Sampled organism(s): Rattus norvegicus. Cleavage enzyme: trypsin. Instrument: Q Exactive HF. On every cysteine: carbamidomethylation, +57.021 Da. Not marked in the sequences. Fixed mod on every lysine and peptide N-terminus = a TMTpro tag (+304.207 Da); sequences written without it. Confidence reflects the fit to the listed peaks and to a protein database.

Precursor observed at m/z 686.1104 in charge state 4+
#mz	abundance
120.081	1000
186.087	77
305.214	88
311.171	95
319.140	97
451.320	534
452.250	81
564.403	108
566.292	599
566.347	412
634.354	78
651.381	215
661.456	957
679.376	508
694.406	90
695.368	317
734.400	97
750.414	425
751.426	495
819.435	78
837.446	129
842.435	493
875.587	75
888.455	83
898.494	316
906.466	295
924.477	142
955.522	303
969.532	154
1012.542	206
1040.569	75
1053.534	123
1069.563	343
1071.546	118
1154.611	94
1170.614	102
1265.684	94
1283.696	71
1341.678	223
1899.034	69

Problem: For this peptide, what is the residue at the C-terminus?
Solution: K = lysine.

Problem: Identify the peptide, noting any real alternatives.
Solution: M[Oxidation]NLASSFVNGFVNAAFGQDK (firm, 99%)

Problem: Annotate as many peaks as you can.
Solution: immonium F = 120.08; b2 = 566.29; y1 = 451.32; b3 = 679.38; y4 = 751.43; b4 = 750.41; y2 = 566.35; y5 = 898.49; b6-18 = 906.47; b10 = 1341.68; a3 = 651.38; y6 = 969.53; b6 = 924.48; b5 = 837.45; b7-18 = 1053.53; b7 = 1071.55; b8 = 1170.61; y4-17 = 734.40; internal NGF = 319.14; y8 = 1154.61; y3 = 694.41; intact tag = 305.21; b1 = 452.25; b5-18 = 819.44; internal NA = 186.09; y7 = 1040.57

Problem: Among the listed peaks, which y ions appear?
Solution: y1, y2, y3, y4, y5, y6, y7 and y8.

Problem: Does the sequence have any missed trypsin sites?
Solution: Missed sites: 0.

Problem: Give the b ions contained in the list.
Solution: b1, b2, b3, b4, b5, b6, b7, b8 and b10.